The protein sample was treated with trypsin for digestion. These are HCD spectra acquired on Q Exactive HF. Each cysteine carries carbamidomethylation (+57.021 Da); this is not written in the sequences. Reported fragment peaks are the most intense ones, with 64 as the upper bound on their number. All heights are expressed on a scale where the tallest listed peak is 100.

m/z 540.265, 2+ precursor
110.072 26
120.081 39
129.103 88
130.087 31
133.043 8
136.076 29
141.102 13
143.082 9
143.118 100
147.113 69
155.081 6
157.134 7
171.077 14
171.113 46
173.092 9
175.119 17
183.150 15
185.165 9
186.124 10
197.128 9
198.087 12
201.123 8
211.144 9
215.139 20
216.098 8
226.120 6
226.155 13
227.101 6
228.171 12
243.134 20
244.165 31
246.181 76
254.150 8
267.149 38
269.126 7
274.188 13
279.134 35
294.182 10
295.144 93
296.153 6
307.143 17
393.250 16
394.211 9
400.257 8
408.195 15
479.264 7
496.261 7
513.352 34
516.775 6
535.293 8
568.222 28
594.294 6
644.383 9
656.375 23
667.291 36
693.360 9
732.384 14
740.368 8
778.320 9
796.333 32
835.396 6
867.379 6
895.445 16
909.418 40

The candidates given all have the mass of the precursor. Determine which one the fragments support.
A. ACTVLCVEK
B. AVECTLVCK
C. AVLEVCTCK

Chosen: C (AVLEVCTCK).

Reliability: high
Ions assigned: 147.113: y(1), 307.143: y(2), 408.195: y(3), 568.222: y(4), 667.291: y(5), 796.333: y(6), 909.418: y(7), 171.113: b(2), 129.103: y(1)-H2O, 130.087: y(1)-NH3, 778.320: y(6)-H2O, 143.118: a(2), 133.043: immonium C(cam)